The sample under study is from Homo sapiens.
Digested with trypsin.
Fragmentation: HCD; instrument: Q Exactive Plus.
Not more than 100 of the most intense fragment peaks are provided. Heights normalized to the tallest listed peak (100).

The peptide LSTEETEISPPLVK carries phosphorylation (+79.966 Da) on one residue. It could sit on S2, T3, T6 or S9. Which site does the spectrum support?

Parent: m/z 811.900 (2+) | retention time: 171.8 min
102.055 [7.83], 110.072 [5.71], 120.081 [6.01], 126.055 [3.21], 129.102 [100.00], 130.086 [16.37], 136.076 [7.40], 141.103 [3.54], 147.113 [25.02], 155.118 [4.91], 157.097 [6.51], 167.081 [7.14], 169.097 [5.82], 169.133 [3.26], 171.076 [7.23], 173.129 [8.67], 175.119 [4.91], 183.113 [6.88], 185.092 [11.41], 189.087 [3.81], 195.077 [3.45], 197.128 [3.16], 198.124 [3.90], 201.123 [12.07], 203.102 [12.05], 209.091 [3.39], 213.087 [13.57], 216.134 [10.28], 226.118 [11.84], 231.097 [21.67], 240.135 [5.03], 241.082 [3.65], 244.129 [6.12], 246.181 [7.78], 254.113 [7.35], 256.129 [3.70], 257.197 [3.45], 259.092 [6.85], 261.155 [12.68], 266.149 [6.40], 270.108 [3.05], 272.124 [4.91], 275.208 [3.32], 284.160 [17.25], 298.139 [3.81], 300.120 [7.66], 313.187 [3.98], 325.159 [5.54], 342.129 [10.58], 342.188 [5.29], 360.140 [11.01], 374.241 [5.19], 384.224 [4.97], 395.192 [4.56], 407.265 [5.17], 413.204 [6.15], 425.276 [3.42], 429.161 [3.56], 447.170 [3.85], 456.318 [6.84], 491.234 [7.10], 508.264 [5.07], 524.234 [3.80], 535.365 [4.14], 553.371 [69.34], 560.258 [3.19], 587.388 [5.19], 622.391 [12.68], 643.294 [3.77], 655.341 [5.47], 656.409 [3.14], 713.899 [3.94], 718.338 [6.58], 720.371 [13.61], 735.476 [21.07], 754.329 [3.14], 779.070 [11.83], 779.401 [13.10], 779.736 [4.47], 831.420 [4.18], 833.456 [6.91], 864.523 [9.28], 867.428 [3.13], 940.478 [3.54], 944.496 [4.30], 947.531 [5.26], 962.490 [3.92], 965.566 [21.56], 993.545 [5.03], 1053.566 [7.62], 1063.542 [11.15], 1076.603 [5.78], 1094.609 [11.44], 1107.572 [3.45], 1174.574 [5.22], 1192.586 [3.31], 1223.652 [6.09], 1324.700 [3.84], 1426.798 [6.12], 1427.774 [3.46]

Putting the modification on S9 matches y6 at 720.371, y7 at 833.456 and y8 at 962.490; putting it on T6 does not. It is S9, and not T3, that fits y6 at 720.371, y7 at 833.456 and y9 at 1063.542. Judged by b2 at 201.123, y6 at 720.371 and y9 at 1063.542, the fit is to S9 and not to S2. The site is S9: LSTEETEIS(ph)PPLVK.

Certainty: 99%
Peak identities:
* 102.055 = immonium E
* 129.102 = y1-H2O
* 130.086 = y1-NH3
* 147.113 = y1
* 173.129 = a2
* 183.113 = b2-H2O
* 201.123 = b2
* 246.181 = y2
* 284.160 = b3-H2O
* 342.129 = int(TEE-H2O)
* 360.140 = int(TEE)
* 407.265 = int(PPLV)
* 413.204 = b4-H2O
* 447.170 = int(STEE)
* 456.318 = y4
* 553.371 = y5
* 560.258 = b5
* 622.391 = y6-H3PO4
* 643.294 = b6-H2O
* 720.371 = y6
* 735.476 = y7-H3PO4
* 833.456 = y7
* 864.523 = y8-H3PO4
* 962.490 = y8
* 965.566 = y9-H3PO4
* 1063.542 = y9
* 1094.609 = y10-H3PO4
* 1174.574 = y10-H2O
* 1192.586 = y10
* 1223.652 = y11-H3PO4
* 1324.700 = y12-H3PO4